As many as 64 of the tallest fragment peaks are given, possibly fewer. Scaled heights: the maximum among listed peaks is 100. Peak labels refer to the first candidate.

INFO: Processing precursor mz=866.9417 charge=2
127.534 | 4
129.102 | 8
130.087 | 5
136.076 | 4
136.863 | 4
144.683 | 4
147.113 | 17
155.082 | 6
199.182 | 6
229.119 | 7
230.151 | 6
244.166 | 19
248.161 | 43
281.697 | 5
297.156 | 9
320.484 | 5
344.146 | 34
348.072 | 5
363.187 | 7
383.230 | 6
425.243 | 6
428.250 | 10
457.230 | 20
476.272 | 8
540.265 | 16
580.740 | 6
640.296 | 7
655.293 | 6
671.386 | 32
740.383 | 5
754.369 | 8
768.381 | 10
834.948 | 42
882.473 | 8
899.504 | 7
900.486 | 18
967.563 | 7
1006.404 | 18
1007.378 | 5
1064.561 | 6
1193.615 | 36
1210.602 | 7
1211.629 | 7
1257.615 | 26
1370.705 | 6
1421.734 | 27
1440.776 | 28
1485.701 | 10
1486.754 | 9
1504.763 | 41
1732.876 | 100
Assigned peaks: [(1732.876, "precursor"), (248.161, "y2"), (834.948, "precursor-CH4SO++"), (1504.763, "y13"), (1193.615, "b11-CH4SO"), (344.146, "internal DID"), (1440.776, "y13-CH4SO"), (1421.734, "b13-CH4SO"), (1257.615, "b11"), (147.113, "y1"), (1485.701, "b13"), (1486.754, "y13-H2O"), (476.272, "y4"), (882.473, "b8"), (129.102, "y1-H2O"), (229.119, "b2"), (363.187, "y3"), (1370.705, "b12"), (230.151, "y2-H2O"), (130.087, "y1-NH3")]
Call: LDERPGTIIM(+15.99)DIDTK
ID confidence: 90%
Mods: oxidation on M10
Monoisotopic mass: 1731.8713 Da
Share of listed intensity explained: 63%
Protein: omega-amidase (LOC113493809, A0A7E5VHE9)
Precursor neutral mass: 1731.869 Da

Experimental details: Species listed for the study: Spodoptera frugiperda and Trichoplusia ni. Sample details: strain: High Five; material: cells; extract: tryptic peptides, high pH reversed-phase prefractionated; method: MaxQuant Andromeda peak list, HCD FTMS. The digest was prepared with trypsin. Note that fragments of known charge are reported as if singly charged.